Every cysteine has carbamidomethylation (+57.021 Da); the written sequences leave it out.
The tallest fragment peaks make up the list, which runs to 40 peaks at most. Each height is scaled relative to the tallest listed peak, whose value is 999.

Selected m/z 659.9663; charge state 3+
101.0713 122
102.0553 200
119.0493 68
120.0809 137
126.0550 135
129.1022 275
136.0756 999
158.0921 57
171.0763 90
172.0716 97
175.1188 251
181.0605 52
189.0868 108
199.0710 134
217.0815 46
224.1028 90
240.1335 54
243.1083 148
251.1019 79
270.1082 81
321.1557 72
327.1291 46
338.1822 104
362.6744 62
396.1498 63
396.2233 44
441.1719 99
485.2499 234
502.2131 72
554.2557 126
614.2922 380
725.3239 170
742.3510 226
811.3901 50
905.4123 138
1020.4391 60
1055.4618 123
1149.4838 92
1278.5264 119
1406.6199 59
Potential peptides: {"ESAGNLKEEDYQEFYR": 0.99}
Mods: none
Formula: C86H124N22O32
Precursor mass error: +0.9 ppm
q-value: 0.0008
Species: Synechococcus elongatus
Residues whose order the peaks leave open: E1-S2, A3-L6
Fragment assignments:
- 101.07: imm Q
- 102.06: a1
- 120.08: imm F
- 136.08: imm Y
- 158.09: y1-NH3
- 172.07: internal-GN
- 175.12: y1
- 189.09: a2
- 199.07: b2-H2O
- 217.08: b2
- 243.11: internal-AGN
- 270.11: b3-H2O
- 321.16: y2-NH3
- 327.13: b4-H2O
- 338.18: y2
- 362.67: y5-H2O^2
- 441.17: b5-H2O
- 485.25: y3
- 502.21: y7-NH3^2
- 554.26: b6-H2O
- 614.29: y4
- 725.32: y5-NH3
- 742.35: y5
- 811.39: b8-H2O
- 905.41: y6
- 1020.44: y7
- 1055.46: b10-H2O
- 1149.48: y8
- 1278.53: y9
- 1406.62: y10

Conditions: This one is from Synechococcus elongatus PCC 7942 = FACHB-805. Recorded for this sample: strain: PCC 7942; material: isolated thylakoid membranes; genotype: wild type; medium: BG11; treatment: growth light (40 µmol photons m-2 s-1); time: 14 days. The proteins were cleaved with trypsin. Acquisition instrument: Q Exactive.